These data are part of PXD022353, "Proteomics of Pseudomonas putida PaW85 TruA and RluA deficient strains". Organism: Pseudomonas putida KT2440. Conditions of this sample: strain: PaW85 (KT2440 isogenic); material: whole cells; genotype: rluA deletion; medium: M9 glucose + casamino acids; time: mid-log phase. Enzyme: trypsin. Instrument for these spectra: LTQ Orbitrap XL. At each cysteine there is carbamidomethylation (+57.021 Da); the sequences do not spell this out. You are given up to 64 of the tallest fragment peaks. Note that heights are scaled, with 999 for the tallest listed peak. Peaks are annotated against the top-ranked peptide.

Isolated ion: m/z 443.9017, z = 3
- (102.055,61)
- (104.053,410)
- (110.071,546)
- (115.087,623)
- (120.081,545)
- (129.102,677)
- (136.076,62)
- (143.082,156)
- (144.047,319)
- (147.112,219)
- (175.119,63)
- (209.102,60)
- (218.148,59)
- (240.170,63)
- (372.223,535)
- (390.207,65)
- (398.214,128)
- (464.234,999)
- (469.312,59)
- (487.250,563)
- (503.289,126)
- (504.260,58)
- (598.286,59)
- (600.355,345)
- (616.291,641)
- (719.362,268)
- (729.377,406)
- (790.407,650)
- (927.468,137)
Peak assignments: 102.055 (E immonium); 110.071 (H immonium); 115.087 (a2); 120.081 (F immonium); 143.082 (b2); 175.119 (y1); 209.102 (internal-HA); 390.207 (y3); 464.234 (y8++); 503.289 (y4); 719.362 (y6); 790.407 (y7); 927.468 (y8)
Top hit: AAFIHASEISQR (99%)
Formula: C58H92N18O18
Mass error: -0.3 ppm
Bond coverage: 7 of 11
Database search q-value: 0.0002
Source protein: Endoribonuclease G (RNAse G) (rng, Q88PB3)
Position in protein: 65-76
Species: Pseudomonas putida
Measured neutral mass: 1328.683 Da
Residues whose order the peaks leave open: F3-I4, S7-E8, S10-Q11